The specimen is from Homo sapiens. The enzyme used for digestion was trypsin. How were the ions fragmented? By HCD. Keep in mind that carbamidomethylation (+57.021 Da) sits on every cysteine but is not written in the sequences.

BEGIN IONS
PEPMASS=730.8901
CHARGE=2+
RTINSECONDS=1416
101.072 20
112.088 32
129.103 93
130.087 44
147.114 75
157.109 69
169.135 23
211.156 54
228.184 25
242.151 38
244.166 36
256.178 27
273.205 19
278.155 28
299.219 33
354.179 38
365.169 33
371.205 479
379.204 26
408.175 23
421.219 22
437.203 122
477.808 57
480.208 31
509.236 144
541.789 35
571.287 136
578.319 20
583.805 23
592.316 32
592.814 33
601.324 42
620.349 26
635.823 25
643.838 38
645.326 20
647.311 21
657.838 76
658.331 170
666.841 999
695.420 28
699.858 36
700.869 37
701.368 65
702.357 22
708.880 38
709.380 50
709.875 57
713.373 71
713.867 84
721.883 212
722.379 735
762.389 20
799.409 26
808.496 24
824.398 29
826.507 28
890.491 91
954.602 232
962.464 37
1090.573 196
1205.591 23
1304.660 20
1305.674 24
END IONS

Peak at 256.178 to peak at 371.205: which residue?
Taking the difference yields 115.027, in agreement with aspartate (D), residue mass 115.027.

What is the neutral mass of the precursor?
Using (m/z − 1.00728) × 2, the mass is 1459.766 Da.

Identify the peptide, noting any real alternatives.
1. RVDAENRLQTMK (prob. 0.99)

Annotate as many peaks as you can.
101.072  Q immonium
112.088  R-NH3 immonium
129.103  y1-H2O
130.087  y1-NH3
147.114  y1
228.184  a2
242.151  internal-LQ
256.178  b2
278.155  y2
354.179  b3-NH3
371.205  b3
379.204  y3
421.219  b7 2+
541.789  b9 2+
571.287  b5
583.805  b10-NH3 2+
592.316  b10 2+
592.814  b10 2+ iso1
620.349  y5
643.838  y11-H2O 2+
657.838  b11 2+
721.883  precursor-H2O 2+
722.379  precursor-NH3 2+
824.398  b7-NH3
890.491  y7
1090.573  y9
1205.591  y10
1304.660  y11
1305.674  y11 iso1

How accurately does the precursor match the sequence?
The error is +6.2 ppm, given a calculated m/z of 730.8855.